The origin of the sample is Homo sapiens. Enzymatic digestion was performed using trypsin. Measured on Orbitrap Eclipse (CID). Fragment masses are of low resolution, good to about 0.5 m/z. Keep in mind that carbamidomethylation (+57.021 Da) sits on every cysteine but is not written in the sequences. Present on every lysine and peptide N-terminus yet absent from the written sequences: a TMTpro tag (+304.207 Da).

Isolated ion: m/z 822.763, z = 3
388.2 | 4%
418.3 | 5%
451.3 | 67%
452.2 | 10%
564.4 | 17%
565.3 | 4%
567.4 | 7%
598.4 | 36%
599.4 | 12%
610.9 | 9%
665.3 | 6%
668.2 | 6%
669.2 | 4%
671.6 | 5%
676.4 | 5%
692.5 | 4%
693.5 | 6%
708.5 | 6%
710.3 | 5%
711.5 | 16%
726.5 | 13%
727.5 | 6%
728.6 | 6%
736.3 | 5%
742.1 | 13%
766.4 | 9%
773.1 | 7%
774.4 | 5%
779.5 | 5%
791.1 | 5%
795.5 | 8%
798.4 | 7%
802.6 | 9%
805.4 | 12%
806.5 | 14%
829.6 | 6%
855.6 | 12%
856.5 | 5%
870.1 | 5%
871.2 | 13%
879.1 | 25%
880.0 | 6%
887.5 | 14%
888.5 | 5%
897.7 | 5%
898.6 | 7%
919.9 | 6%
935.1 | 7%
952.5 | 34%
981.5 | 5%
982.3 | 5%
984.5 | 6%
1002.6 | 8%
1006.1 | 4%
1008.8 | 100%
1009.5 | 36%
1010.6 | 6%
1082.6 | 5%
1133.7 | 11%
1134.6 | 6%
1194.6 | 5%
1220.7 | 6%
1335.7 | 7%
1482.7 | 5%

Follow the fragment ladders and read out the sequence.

The precursor, m/z 822.763 with charge state 3+, has neutral mass 2465.267 Da.

From the C-terminus, the y series, with water plus one proton (19.018) as its origin:
y1 451.3: +432.3 = K(+304.21)
y2 598.4: +147.1 = F
y3 726.5: +128.1 = Q
y4 855.6: +129.1 = E
Going from the last y ion to the whole peptide (MH+): 1610.7 = a gap, left open

b fragments, read from the N-terminus, starting with one proton (1.007):
b 774.4: +773.4 = a gap, left open
b 887.5: +113.1 = L/I
b 1002.6: +115.1 = D
b 1133.7: +131.1 = M
b 1220.7: +87.0 = S
b 1335.7: +115.0 = D
b 1482.7: +147.0 = F

From b 1482.7, y 855.6 and the neutral mass: 129.0 = E

Putting the steps together: {773.4}LDMSDFEEQFK. This is not a full sequence. Read L as L or I.

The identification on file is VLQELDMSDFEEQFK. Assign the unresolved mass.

(+304.21)-VLQE weighs 773.461, for the gap of 773.4.
Total: 2465.265 Da calculated, 2465.267 Da from the precursor.

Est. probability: 99%
Assignments: 1008.8 = b14^2 | 451.3 = y1 | 598.4 = y2 | 887.5 = b5 | 806.5 = b11^2 | 871.2 = b12^2 | 726.5 = y3 | 742.1 = b10^2 | 855.6 = y4 | 599.4 = y2 isotope | 1133.7 = b7 | 452.2 = y1 isotope | 610.9 = b8^2 | 1002.6 = b6 | 567.4 = b7^2 | 1335.7 = b9 | 935.1 = b13^2 | 727.5 = y3 isotope | 1220.7 = b8 | 708.5 = y3-H2O | 1134.6 = b7 isotope | 1482.7 = b10 | 888.5 = b5 isotope | 774.4 = b4 | 856.5 = y4 isotope